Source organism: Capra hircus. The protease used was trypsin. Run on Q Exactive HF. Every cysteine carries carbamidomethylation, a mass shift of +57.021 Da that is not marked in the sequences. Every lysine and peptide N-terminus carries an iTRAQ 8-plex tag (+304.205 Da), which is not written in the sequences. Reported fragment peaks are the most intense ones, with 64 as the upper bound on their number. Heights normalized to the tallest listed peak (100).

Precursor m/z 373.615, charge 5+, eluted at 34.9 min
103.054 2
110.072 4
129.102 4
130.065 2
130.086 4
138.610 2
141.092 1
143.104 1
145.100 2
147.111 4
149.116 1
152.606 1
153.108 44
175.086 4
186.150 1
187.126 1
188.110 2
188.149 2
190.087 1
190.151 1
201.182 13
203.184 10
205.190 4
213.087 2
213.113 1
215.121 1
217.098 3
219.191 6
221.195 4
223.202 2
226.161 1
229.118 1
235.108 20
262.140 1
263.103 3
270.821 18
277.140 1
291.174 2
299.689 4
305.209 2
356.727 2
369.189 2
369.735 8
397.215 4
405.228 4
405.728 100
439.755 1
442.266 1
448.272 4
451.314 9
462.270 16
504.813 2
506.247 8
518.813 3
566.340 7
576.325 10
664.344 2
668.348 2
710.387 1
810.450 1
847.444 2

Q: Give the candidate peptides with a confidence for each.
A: HRPDLIDFDK, firm

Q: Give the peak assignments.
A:
- immonium H, 110.07
- internal-PD, 213.09
- y1++, 226.16
- internal-DL, 229.12
- internal-DF-CO, 235.11
- internal-DF, 263.10
- b4+++, 270.82
- b2-NH3++, 291.17
- b2++, 299.69
- cleaved tag, 305.21
- internal-RPD, 369.19
- b4-NH3++, 397.22
- b4++, 405.73
- b1+, 442.27
- y1+, 451.31
- b5++, 462.27
- b6++, 518.81
- y2+, 566.34
- b7++, 576.33
- b4+, 810.45

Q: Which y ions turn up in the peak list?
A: y1 and y2.